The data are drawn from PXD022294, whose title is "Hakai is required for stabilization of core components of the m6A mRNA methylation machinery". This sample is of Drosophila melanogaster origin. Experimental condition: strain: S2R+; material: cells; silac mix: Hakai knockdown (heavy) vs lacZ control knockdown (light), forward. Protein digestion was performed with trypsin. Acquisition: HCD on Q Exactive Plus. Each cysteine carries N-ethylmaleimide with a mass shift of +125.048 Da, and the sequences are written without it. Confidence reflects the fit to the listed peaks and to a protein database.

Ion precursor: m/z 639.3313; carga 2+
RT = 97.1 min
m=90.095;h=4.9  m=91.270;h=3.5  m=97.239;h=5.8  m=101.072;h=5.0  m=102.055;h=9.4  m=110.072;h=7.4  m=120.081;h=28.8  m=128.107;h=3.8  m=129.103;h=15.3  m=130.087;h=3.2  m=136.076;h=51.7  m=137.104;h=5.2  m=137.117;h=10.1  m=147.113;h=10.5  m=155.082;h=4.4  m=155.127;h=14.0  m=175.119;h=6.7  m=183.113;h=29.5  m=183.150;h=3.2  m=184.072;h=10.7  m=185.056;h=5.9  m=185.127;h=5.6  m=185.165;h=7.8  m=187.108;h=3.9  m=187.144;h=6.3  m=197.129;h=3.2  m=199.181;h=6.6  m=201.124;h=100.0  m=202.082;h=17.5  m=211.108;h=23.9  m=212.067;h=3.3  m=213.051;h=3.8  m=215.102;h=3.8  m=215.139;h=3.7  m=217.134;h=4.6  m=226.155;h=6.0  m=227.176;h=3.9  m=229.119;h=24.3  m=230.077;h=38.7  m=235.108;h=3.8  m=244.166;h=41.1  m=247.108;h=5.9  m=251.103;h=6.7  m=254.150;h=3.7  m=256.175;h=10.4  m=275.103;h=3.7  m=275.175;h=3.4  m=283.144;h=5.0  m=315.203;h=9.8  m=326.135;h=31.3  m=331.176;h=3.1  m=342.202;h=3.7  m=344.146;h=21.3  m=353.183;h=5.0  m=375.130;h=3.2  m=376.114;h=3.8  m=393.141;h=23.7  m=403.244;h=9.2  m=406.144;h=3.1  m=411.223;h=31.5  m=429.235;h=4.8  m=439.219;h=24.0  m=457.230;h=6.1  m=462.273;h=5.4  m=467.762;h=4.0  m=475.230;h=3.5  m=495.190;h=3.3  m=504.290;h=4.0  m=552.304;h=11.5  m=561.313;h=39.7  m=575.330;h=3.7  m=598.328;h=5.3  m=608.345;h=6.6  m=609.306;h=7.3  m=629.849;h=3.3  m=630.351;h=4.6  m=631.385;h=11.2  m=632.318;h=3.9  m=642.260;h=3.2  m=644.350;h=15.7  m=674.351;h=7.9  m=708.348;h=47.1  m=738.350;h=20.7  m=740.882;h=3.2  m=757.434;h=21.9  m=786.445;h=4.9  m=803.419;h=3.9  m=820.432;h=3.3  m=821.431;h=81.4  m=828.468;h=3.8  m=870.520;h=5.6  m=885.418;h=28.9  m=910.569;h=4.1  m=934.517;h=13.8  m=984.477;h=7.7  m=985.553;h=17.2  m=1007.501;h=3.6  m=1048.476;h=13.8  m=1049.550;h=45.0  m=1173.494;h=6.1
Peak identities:
102.055	a1
120.081	F immonium
137.117	y1-H2O
155.127	y1
187.108	VD-CO internal
199.181	IL-CO internal
201.124	a2
211.108	b2-H2O
215.102	VD internal
227.176	IL internal
229.119	b2
256.175	y2
326.135	b3-H2O
342.202	DIL internal
344.146	b3
403.244	y3
411.223	y7^2+
429.235	a4
439.219	b4-H2O
457.230	b4
467.762	y8^2+
504.290	y4
552.304	b5-H2O
561.313	y5
644.350	y6-CH4SO
708.348	y6
757.434	y7-CH4SO
803.419	y7-H2O
821.431	y7
870.520	y8-CH4SO
934.517	y8
1049.550	y9
Assignment: EVDILM(+15.99)GTFTK(+8.01) (firm, 99%)
Modified residues: oxidation on M6 and a heavy SILAC label on K11; Elemental formula: C50[13C]6H92N10[15N]2O19S; Theoretical neutral mass: 1276.6464 Da; Share of listed intensity explained: 53%; Bonds covered: 9 of 10; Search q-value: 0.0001; From protein: serine C-palmitoyltransferase (lace, Q9U912); Species: Drosophila melanogaster; Observed mass: 1276.648 Da; Residues whose order the peaks leave open: E1-V2